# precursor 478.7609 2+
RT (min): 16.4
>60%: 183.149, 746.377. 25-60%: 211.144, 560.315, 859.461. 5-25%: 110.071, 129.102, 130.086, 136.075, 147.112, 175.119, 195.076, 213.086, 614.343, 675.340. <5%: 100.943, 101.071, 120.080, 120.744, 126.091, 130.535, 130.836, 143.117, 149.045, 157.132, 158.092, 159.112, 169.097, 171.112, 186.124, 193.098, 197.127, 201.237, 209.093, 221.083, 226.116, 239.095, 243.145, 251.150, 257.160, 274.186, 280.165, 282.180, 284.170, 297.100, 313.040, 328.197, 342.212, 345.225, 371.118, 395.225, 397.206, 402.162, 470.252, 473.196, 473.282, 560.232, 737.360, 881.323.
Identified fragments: y1 (175.119), y2 (274.186), y3 (345.225), y4 (473.282), y5 (560.315), y6 (675.340), y7 (746.377), y8 (859.461), b2 (211.144), b3 (282.180), b4 (397.206), y1-NH3 (158.092), y2-NH3 (257.160), y3-NH3 (328.197), a2 (183.149), internal AV-CO (143.117), internal AV (171.112), internal ADSQ (402.162), Imm-Q (101.071)
Top hit: PLADSQAVR
Estimated probability: 99%
PTMs: none; Formula: C40H69N13O14; Monoisotopic mass: 955.5087 Da; Error: -1.5 ppm; Share of listed intensity explained: 76%; From protein: Plectin (PLEC, Q15149); Location: 1374-1382; Taxon: Homo sapiens; Neutral mass: 955.507 Da; Order not fixed by the main ion series: none

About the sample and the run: Sampled organism(s): Homo sapiens. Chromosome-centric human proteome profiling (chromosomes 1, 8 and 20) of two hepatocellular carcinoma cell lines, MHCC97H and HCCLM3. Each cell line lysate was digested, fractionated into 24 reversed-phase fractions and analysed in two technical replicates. Conditions of this sample: run type: fraction series; strain: MHCC97H; material: cells; health: hepatocellular carcinoma; method: Q Exactive, data-dependent LC-MS/MS. Spectra were acquired by HCD fragmentation.